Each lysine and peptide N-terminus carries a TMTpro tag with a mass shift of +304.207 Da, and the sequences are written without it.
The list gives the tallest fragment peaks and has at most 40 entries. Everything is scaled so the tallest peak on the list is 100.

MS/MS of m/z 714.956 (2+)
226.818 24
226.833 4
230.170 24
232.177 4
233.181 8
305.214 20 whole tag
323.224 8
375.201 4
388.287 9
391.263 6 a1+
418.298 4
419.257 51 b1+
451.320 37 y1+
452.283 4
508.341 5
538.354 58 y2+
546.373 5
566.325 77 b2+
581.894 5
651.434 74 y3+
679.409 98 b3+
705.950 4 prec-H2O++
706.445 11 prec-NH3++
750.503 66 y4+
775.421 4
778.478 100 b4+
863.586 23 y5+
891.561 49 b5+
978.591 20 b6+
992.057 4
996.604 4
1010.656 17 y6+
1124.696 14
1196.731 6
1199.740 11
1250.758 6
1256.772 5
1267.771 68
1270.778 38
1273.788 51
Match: NFIVLSK (very high)
Formula: C55[13C]14H115N11[15N]4O16 | Cleavages seen: 6 of 6 | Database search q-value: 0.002 | Precursor neutral mass: 1427.897 Da

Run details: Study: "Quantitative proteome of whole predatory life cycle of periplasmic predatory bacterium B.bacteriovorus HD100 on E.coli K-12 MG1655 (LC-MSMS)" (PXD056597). Species sampled: Bdellovibrio bacteriovorus HD100. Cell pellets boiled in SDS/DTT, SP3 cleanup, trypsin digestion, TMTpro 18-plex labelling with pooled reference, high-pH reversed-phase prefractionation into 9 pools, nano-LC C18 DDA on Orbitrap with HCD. Conditions of this sample: strain: HD100 and K-12 MG1655; material: cell pellet; genotype: wild type; medium: Ca/HEPES buffer. Enzyme: trypsin. Spectra from Orbitrap Fusion Lumos.